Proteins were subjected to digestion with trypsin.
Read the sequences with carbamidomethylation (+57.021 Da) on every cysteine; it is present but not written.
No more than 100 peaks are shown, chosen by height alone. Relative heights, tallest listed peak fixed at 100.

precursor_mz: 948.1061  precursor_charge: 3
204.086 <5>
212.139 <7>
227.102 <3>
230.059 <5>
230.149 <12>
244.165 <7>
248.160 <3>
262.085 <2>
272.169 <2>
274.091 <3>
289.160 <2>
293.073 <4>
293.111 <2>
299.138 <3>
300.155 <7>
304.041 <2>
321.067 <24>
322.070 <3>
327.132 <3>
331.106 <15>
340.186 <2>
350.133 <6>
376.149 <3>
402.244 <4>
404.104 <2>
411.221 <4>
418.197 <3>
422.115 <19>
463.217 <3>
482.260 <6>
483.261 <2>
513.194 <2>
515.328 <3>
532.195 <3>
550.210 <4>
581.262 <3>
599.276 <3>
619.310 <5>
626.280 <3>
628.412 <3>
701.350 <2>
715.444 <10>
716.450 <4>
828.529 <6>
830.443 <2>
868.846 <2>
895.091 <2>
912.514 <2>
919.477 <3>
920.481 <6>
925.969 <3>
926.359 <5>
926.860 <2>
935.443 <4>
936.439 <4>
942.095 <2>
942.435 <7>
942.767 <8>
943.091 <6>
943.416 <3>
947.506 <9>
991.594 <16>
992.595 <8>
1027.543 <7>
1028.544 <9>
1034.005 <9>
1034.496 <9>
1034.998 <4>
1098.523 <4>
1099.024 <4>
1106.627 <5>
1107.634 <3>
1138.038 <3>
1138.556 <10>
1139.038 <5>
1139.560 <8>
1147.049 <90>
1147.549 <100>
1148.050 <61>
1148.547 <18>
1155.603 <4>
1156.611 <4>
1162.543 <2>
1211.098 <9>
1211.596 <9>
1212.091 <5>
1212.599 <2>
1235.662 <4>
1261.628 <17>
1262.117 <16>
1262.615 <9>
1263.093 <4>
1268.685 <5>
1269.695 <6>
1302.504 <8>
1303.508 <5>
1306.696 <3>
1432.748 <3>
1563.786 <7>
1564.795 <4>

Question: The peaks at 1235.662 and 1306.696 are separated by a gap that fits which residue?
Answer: The separation is 71.034, consistent with alanine (A) at residue mass 71.037.

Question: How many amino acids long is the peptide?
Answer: Number of residues: 23.

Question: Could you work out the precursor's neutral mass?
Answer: First m/z − 1.00728, then × 3: 2841.296 Da.

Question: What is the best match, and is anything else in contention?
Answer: CCTKPESERMPCAEDYLSLILNR (confidence 99%)

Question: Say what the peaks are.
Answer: y(2) at 289.160, y(3) at 402.244, y(4) at 515.328, y(5) at 628.412, y(6) at 715.444, y(7) at 828.529, y(8) at 991.594, y(9) at 1106.627, y(10) at 1235.662, y(11) at 1306.696, y(13) at 1563.786, y(15)++ at 925.969, y(17)++ at 1034.005, y(18)++ at 1098.523, y(19)++ at 1147.049, y(20)++ at 1211.098, y(21)++ at 1261.628, b(2) at 321.067, b(3) at 422.115, b(4) at 550.210, b(14)++ at 868.846, b(15)++ at 926.359, y(19)-H2O++ at 1138.038, b(3)-H2O at 404.104, b(4)-H2O at 532.195, a(2) at 293.073, precursor-H2O+++ at 942.095, precursor-NH3+++ at 942.435, internal-TK-H2O at 212.139, internal-PE at 227.102, internal-TK at 230.149, internal-CT at 262.085, internal-PESER at 599.276, b(2) M+1 at 322.070, y(6) M+1 at 716.450, b(15)++ M+1 at 926.860, precursor-NH3+++ M+1 at 942.767, y(8) M+1 at 992.595, y(18)++ M+1 at 1099.024, y(9) M+1 at 1107.634, y(19)++ M+1 at 1147.549, y(19)++ M+2 at 1148.050, y(19)++ M+3 at 1148.547, y(20)++ M+1 at 1211.596, y(20)++ M+2 at 1212.091, y(20)++ M+3 at 1212.599, y(13) M+1 at 1564.795